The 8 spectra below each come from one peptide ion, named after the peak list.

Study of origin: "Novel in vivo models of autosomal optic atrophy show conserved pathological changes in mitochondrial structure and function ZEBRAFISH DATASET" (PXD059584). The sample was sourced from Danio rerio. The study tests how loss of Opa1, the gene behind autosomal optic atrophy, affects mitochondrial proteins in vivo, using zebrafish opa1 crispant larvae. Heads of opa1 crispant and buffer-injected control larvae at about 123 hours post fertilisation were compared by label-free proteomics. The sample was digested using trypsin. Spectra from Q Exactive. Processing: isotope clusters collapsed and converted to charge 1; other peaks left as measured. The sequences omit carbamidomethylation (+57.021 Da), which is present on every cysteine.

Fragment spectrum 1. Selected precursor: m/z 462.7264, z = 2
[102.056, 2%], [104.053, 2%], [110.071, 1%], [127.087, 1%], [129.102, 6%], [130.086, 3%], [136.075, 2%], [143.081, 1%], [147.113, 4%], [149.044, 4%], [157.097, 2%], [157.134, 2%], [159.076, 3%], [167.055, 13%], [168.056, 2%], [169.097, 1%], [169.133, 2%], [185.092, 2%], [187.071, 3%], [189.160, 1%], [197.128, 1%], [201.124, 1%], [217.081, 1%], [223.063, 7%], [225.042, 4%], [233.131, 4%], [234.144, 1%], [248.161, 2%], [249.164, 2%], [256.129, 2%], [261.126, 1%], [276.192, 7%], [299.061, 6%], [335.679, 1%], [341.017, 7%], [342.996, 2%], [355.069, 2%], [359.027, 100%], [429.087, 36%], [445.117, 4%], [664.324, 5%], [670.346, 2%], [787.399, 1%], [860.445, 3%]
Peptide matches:
* M(ox)LSSSANAK (90%)
Measured neutral mass: 923.438 Da
Annotation:
* 104.053 = M immonium
* 129.102 = y1-18
* 130.086 = y1-17
* 147.113 = y1
* 197.128 = b2-64
* 201.124 = y2-17
* 233.131 = a2
* 261.126 = b2
* 664.324 = y7

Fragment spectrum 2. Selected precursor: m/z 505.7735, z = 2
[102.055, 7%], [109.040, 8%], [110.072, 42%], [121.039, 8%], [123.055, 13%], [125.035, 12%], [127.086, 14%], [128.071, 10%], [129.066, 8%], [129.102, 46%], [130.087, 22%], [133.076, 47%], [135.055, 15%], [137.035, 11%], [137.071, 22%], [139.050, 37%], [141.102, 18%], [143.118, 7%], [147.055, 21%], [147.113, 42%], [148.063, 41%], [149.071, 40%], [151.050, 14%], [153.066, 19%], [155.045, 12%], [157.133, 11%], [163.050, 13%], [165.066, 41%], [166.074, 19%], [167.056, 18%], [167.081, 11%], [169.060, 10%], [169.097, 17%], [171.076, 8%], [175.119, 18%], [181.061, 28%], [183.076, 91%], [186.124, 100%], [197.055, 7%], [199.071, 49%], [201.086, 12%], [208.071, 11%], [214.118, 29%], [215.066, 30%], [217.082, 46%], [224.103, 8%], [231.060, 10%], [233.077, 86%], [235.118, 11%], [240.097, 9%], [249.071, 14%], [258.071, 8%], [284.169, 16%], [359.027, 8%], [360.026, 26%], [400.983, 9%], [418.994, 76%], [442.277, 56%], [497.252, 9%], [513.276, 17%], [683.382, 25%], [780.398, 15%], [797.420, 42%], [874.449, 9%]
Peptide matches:
* NVNGITQHK (99%)
Measured neutral mass: 1009.532 Da
Annotation:
* 110.072 = H immonium
* 129.102 = y1-18
* 130.087 = y1-17
* 147.113 = y1
* 186.124 = a2
* 214.118 = b2
* 284.169 = y2
* 497.252 = parent-17(2+)
* 513.276 = y4
* 683.382 = y6
* 780.398 = y7-17
* 797.420 = y7

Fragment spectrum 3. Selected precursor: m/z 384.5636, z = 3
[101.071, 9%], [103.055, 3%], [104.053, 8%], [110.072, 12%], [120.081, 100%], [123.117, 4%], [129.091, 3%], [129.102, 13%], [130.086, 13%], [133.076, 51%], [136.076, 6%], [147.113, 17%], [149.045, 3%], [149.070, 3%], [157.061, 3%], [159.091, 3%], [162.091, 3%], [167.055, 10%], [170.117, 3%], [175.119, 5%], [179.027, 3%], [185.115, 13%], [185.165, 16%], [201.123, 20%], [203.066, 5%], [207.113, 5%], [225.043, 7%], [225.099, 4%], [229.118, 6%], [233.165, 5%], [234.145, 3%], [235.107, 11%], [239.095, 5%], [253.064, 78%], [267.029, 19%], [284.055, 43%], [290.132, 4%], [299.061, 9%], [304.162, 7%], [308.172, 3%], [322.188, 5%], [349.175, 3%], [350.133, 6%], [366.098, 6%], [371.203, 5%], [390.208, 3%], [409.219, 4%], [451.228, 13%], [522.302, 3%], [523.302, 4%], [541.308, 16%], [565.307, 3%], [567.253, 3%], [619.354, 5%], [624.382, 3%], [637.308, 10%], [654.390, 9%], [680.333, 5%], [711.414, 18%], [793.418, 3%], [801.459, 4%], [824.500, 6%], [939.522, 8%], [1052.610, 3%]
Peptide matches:
* VLDLSHNLLK (90%)
Measured neutral mass: 1150.669 Da
Annotation:
* 110.072 = H immonium
* 129.102 = y1-18
* 130.086 = y1-17
* 147.113 = y1
* 185.165 = a2
* 390.208 = b7(2+)
* 624.382 = y5
* 711.414 = y6
* 824.500 = y7
* 939.522 = y8
* 1052.610 = y9

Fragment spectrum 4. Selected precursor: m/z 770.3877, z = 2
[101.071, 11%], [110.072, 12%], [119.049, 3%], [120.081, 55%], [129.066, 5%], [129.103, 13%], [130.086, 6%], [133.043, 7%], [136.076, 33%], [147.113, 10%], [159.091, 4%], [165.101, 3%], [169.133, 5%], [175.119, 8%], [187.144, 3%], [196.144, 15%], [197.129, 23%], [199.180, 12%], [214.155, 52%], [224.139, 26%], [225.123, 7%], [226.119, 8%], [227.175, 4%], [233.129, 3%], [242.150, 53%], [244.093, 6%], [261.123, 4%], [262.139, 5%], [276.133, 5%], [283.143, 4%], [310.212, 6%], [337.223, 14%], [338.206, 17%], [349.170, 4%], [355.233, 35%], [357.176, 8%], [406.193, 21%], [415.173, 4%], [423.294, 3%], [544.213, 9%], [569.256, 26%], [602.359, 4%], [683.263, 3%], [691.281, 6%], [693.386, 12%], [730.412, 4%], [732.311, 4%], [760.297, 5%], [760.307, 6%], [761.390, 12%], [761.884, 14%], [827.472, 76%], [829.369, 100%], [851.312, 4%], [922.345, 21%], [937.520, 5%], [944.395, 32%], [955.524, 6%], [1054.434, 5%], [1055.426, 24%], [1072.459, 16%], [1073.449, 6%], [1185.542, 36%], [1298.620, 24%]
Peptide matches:
* QLIIQDPYYGSDK (99%)
Measured neutral mass: 1538.761 Da
Annotation:
* 101.071 = a1
* 129.103 = y1-18
* 130.086 = y1-17
* 136.076 = Y immonium
* 147.113 = y1
* 199.180 = LI-28 internal
* 214.155 = a2
* 224.139 = b2-18
* 225.123 = b2-17
* 227.175 = LI internal
* 233.129 = PY-28 internal
* 242.150 = b2
* 244.093 = QD internal
* 261.123 = PY internal
* 262.139 = y2
* 337.223 = b3-18
* 338.206 = b3-17
* 349.170 = y3
* 355.233 = b3
* 357.176 = IQD internal
* 406.193 = y4
* 569.256 = y5
* 683.263 = PYYGSD internal
* 693.386 = b6-18
* 732.311 = y6
* 761.390 = parent-18(2+)
* 829.369 = y7
* 944.395 = y8
* 1054.434 = y9-18
* 1055.426 = y9-17
* 1072.459 = y9
* 1185.542 = y10
* 1298.620 = y11

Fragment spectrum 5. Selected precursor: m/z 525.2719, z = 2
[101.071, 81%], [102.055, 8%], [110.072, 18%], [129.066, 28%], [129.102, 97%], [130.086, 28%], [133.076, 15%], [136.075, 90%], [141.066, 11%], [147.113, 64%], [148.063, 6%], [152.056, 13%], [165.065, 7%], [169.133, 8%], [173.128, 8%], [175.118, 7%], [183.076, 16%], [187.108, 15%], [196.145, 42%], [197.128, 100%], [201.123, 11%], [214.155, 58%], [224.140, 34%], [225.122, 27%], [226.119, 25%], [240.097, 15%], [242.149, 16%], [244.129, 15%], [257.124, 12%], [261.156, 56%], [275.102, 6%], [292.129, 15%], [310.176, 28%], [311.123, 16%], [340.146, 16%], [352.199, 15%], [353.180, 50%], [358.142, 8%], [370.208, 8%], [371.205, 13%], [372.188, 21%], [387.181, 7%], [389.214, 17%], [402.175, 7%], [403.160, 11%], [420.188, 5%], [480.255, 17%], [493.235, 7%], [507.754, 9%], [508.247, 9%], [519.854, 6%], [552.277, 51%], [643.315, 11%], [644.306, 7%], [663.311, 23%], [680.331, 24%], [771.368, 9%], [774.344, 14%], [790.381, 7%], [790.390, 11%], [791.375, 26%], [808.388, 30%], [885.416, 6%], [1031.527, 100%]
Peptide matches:
* QLQQYQNK (99%)
Measured neutral mass: 1048.529 Da
Annotation:
* 101.071 = a1
* 129.102 = y1-18
* 130.086 = y1-17
* 136.075 = Y immonium
* 147.113 = y1
* 214.155 = a2
* 224.140 = b2-18
* 225.122 = b2-17
* 242.149 = b2
* 244.129 = y2-17
* 257.124 = QQ internal
* 261.156 = y2
* 292.129 = QY internal
* 352.199 = b3-18
* 353.180 = b3-17
* 370.208 = b3
* 371.205 = y3-18
* 372.188 = y3-17
* 389.214 = y3
* 420.188 = QQY internal
* 480.255 = b4-18
* 552.277 = y4
* 643.315 = b5-18
* 644.306 = b5-17
* 663.311 = y5-17
* 680.331 = y5
* 791.375 = y6-17
* 808.388 = y6
* 885.416 = b7-18

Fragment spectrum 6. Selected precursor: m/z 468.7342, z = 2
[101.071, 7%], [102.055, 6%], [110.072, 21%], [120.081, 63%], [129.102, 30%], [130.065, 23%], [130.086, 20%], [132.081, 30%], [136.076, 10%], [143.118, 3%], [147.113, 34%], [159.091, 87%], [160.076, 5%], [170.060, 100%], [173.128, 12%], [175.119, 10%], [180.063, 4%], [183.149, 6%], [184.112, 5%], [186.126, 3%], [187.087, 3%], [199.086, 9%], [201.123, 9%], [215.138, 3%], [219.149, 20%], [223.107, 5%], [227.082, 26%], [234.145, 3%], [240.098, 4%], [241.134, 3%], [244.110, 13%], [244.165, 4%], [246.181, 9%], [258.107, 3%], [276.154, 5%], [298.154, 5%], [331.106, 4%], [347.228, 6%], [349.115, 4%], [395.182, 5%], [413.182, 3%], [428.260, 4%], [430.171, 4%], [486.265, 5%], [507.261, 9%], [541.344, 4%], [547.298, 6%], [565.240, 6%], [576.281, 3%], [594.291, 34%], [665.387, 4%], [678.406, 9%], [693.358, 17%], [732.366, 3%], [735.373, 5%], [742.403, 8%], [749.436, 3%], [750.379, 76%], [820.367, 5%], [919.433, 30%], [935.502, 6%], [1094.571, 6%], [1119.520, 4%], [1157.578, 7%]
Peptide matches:
* WGVSCTVK (99%)
Measured neutral mass: 935.454 Da
Annotation:
* 129.102 = y1-18
* 130.086 = y1-17
* 147.113 = y1
* 159.091 = W immonium
* 244.110 = b2
* 246.181 = y2
* 331.106 = SCT-18 internal
* 347.228 = y3
* 349.115 = SCT internal
* 507.261 = y4
* 576.281 = y5-18
* 594.291 = y5
* 693.358 = y6
* 732.366 = y7-18
* 750.379 = y7

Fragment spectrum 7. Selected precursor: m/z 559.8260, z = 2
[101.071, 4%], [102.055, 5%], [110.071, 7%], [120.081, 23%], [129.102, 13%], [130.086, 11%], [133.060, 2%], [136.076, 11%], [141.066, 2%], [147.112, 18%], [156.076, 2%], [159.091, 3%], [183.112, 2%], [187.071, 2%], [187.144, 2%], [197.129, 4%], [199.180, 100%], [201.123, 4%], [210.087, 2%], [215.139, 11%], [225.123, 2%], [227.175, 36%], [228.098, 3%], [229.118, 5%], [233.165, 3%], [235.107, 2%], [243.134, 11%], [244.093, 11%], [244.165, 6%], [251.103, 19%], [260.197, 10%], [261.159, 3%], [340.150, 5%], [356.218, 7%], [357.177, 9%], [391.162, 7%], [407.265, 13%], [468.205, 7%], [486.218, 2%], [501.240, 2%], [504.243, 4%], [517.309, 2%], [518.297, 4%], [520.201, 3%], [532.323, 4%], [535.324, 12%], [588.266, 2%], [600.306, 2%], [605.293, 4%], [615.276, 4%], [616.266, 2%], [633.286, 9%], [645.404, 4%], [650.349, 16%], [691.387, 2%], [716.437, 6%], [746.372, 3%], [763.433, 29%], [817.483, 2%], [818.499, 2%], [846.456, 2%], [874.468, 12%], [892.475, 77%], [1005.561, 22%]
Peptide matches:
* LLELDQFLK (99%)
Measured neutral mass: 1117.637 Da
Annotation:
* 101.071 = Q immonium
* 102.055 = E immonium
* 120.081 = F immonium
* 129.102 = y1-18
* 130.086 = y1-17
* 147.112 = y1
* 199.180 = a2
* 201.123 = LD-28 internal
* 215.139 = LE-28 internal
* 225.123 = LE-18 internal
* 227.175 = b2
* 229.118 = LD internal
* 233.165 = FL-28 internal
* 243.134 = LE internal
* 244.093 = DQ internal
* 260.197 = y2
* 261.159 = FL internal
* 356.218 = b3
* 357.177 = LDQ internal
* 391.162 = DQF internal
* 407.265 = y3
* 486.218 = ELDQ internal
* 504.243 = LDQF internal
* 517.309 = y4-18
* 518.297 = y4-17
* 535.324 = y4
* 650.349 = y5
* 763.433 = y6
* 874.468 = y7-18
* 892.475 = y7
* 1005.561 = y8

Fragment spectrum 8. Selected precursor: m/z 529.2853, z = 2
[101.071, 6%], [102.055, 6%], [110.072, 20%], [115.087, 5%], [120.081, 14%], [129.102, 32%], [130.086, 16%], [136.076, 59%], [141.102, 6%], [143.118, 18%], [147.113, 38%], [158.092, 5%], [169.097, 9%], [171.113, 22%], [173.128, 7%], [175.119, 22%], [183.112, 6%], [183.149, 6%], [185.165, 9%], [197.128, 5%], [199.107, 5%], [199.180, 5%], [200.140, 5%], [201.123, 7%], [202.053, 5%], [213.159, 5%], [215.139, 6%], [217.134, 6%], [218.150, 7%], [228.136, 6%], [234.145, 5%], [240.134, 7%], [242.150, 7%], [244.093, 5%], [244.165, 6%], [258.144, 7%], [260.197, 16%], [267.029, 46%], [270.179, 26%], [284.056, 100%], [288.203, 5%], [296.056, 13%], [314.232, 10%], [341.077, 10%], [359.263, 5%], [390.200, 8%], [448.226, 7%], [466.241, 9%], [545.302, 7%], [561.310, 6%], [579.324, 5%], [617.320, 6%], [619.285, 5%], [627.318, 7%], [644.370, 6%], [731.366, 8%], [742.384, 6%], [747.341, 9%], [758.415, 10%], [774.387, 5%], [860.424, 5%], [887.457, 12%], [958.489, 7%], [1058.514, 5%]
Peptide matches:
* VAENVQELR (90%)
Measured neutral mass: 1056.556 Da
Annotation:
* 101.071 = Q immonium
* 102.055 = E immonium
* 143.118 = a2
* 158.092 = y1-17
* 171.113 = b2
* 175.119 = y1
* 288.203 = y2
* 545.302 = y4
* 644.370 = y5
* 758.415 = y6
* 887.457 = y7
* 958.489 = y8